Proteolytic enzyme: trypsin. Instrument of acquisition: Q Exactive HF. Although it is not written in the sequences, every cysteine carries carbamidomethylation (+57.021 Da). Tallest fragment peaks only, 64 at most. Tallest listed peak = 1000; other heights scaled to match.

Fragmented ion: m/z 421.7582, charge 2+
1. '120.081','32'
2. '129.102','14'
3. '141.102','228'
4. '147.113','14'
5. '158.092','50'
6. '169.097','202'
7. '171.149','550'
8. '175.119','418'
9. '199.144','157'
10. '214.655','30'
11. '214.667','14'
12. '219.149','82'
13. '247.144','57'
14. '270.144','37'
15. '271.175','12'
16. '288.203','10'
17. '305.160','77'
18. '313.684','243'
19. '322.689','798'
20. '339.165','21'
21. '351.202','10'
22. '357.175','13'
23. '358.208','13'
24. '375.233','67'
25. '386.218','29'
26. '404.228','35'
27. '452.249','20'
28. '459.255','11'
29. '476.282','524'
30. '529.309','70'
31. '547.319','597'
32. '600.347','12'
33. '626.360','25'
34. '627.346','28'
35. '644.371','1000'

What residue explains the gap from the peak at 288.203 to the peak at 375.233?
The step is 87.030; serine (S) has residue mass 87.032 and matches it.

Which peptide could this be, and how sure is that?
VVPATSLR
P(correct): 99%

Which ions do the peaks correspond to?
* 141.10 = int(PA-CO)
* 158.09 = y1-NH3
* 169.10 = int(PA)
* 171.15 = a2
* 175.12 = y1
* 199.14 = b2
* 270.14 = int(PAT)
* 271.18 = y2-NH3
* 288.20 = y2
* 313.68 = y6-H2O²⁺
* 322.69 = y6²⁺
* 357.18 = int(PATS)
* 358.21 = y3-NH3
* 375.23 = y3
* 459.26 = y4-NH3
* 476.28 = y4
* 529.31 = y5-H2O
* 547.32 = y5
* 626.36 = y6-H2O
* 627.35 = y6-NH3
* 644.37 = y6

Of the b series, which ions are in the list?
b2.

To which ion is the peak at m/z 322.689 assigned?
That peak, m/z 322.689, is y6²⁺: the last 6 residues (PATSLR), charge 2+.